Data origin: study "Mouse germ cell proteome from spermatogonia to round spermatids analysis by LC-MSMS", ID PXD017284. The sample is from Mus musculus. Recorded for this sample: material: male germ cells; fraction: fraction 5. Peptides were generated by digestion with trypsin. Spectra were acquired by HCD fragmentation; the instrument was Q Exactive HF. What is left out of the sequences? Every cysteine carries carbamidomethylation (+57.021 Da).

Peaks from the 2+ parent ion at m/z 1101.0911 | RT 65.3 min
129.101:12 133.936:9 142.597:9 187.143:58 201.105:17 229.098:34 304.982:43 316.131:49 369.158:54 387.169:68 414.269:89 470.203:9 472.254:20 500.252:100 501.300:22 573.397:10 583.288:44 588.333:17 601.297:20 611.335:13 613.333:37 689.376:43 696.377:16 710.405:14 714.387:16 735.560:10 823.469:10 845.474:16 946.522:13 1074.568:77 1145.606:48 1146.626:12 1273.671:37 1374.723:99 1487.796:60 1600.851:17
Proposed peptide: TIPMSAIITQAGATGVTSSPGIK
Confidence: 99%
Modifications: none
Chemical formula: C95H165N25O32S
Mass error: -4.4 ppm
Intensity explained: 81%
Species: Mus musculus
Neutral mass: 2200.168 Da
Order not shown by the fragments: T1-A6, G12-A13, G15-V16, P20-K23
Ions assigned: int PMSAI 500.252; y15 1374.723; y4 414.269; y12 1074.568; int PMSA 387.169; y16 1487.796; a2 187.143; int PMS 316.131; y13 1145.606; b6-H2O 583.288; y7 689.376; int PMSAII 613.333; y14 1273.671; int PM 229.098; y5 501.300; b6 601.297; int PM-CO 201.105; y6 588.333; b7 714.387; y9 845.474; b7-H2O 696.377; y10 946.522; y1-H2O 129.101